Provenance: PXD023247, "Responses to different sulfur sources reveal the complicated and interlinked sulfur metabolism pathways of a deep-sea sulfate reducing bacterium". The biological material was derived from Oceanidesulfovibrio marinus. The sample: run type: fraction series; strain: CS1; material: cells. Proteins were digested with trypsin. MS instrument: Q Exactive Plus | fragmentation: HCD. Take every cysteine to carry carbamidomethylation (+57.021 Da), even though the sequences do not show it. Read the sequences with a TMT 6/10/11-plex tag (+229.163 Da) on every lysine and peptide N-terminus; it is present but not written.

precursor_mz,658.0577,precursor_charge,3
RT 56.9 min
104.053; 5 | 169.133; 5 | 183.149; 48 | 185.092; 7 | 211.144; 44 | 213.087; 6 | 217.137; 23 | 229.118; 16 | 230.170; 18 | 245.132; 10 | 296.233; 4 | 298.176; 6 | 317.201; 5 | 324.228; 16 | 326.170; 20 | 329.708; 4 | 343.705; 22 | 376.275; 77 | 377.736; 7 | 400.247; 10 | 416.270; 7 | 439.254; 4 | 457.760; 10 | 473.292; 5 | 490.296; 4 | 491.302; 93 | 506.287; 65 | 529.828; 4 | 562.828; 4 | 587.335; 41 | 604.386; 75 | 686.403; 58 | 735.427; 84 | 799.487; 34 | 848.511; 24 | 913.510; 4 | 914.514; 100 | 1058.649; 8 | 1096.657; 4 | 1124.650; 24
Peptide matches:
  SVGNVIDPLIMIDK | 99%
Monoisotopic mass: 1971.1480 Da | Error: +1.6 ppm | Explained intensity: 86% | Cleavages seen: 12 of 13 | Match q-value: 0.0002 | Organism: Oceanidesulfovibrio marinus | Observed mass: 1971.151 Da
Assigned peaks: 104.053 immonium M; 183.149 PL-CO internal; 185.092 DP-CO internal; 211.144 PL internal; 213.087 DP internal; 217.137 IM-CO internal; 229.118 ID internal; 230.170 whole tag; 245.132 IM internal; 317.201 b1; 324.228 PLI internal; 326.170 IDP internal; 376.275 y1; 416.270 b2; 439.254 IDPL internal; 473.292 b3; 491.302 y2; 529.828 y7²⁺; 587.335 b4; 604.386 y3; 686.403 b5; 735.427 y4; 799.487 b6; 848.511 y5; 914.514 b7; 1058.649 y7; 1096.657 a9; 1124.650 b9